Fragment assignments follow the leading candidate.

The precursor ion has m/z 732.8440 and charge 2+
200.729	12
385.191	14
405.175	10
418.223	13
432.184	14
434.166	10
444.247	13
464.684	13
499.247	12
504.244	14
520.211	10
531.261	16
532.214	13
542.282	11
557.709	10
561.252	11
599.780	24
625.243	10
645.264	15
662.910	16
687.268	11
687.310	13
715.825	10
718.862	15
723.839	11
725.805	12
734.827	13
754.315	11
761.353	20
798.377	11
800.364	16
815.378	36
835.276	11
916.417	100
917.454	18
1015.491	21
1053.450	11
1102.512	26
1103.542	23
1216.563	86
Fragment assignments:
m/z 687.310: y5
m/z 815.378: y6 +Q
m/z 916.417: y7 +T
m/z 1015.491: y8 +V
m/z 1102.512: y9 +S
m/z 1216.563: y10 +N
m/z 499.247: y8-H2O++
m/z 599.780: y10-H2O++
m/z 432.184: b4-H2O
m/z 531.261: b5-H2O
m/z 761.353: b7-NH3
m/z 723.839: p-H2O++
Candidate peptides:
#1 TFNSVTQMFFDK, 0.99
PTMs: none
Calculated mass: 1463.6755 Da
Explained intensity: 52%
Bonds covered: 6 of 11
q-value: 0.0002
Stretches of unproven order: T1-F2, M8-K12

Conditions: The digesting enzyme was trypsin. Note that the instrument was timsTOF Pro.